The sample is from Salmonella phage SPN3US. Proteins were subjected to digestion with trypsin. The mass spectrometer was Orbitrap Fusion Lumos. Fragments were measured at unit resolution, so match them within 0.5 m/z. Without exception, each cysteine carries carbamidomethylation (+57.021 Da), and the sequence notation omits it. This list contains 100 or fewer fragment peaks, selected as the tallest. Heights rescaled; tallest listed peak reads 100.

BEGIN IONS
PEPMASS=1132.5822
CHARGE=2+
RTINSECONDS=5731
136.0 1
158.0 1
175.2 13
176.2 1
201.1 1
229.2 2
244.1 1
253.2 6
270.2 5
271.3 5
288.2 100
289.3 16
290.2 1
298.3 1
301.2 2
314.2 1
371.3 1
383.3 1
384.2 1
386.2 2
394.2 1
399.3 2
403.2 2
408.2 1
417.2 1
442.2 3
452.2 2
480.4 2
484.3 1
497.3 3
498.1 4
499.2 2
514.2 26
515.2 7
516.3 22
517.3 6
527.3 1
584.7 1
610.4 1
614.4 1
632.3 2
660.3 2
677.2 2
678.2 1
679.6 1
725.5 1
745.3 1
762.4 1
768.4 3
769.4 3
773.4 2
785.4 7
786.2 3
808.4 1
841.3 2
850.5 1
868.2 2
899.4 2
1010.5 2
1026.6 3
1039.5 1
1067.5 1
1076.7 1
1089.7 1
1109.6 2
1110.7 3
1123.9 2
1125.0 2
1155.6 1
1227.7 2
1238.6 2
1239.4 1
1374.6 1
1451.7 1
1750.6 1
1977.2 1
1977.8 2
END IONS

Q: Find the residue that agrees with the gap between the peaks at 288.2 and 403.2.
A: The difference is 115.0, which corresponds to aspartate (D), residue mass 115.0.

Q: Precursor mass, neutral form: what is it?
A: 2263.150 Da, the result of (m/z minus 1.00728) times 2.

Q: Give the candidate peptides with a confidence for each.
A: IREDYLTFAEQLPGDLDIR
Reliability: confident, 99%

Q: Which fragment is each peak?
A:
175.2  y1
253.2  b2-NH3
288.2  y2
403.2  y3
497.3  b4-NH3
514.2  b4
515.2  b4 13C
516.3  y4
517.3  y4 13C
660.3  b5-NH3
768.4  y7-NH3
785.4  y7
786.2  y7 13C
1026.6  y9
1109.6  b9
1238.6  b10
1977.8  y17-NH3

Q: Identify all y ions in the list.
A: y1, y2, y3, y4, y7 and y9.